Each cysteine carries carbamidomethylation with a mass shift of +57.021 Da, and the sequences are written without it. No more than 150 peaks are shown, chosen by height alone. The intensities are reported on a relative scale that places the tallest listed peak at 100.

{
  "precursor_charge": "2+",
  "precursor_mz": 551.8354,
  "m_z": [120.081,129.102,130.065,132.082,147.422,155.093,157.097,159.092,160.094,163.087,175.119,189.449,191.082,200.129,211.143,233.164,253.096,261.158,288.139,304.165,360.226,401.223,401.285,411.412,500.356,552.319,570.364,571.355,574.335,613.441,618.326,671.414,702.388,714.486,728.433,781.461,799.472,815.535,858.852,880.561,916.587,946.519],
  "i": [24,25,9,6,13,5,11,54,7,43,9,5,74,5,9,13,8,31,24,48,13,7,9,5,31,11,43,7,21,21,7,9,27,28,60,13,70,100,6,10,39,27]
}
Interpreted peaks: 159.092 -> immonium W, 160.094 -> immonium W+i, 175.119 -> y1, 288.139 -> b2, 401.285 -> y3, 500.356 -> y4, 613.441 -> y5, 702.388 -> b6, 714.486 -> y6, 815.535 -> y7, 916.587 -> y8
Leading candidate: WTTTLVLLR
P(correct): 0.99
Calculated mass: 1101.6546 Da
Explained intensity: 35%
Cleavages seen: 7 of 8
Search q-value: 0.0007
Precursor neutral mass: 1101.656 Da
Residues the ladder does not order: none

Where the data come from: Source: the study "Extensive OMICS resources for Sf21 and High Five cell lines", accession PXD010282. Organisms in this study: Spodoptera frugiperda and Trichoplusia ni. Recorded for this sample: strain: High Five; material: cells; extract: tryptic peptides, high pH reversed-phase prefractionated; method: MaxQuant Andromeda peak list, HCD FTMS. Peptides were generated by digestion with trypsin. Charge deconvolution was applied to those fragments whose charge was readable.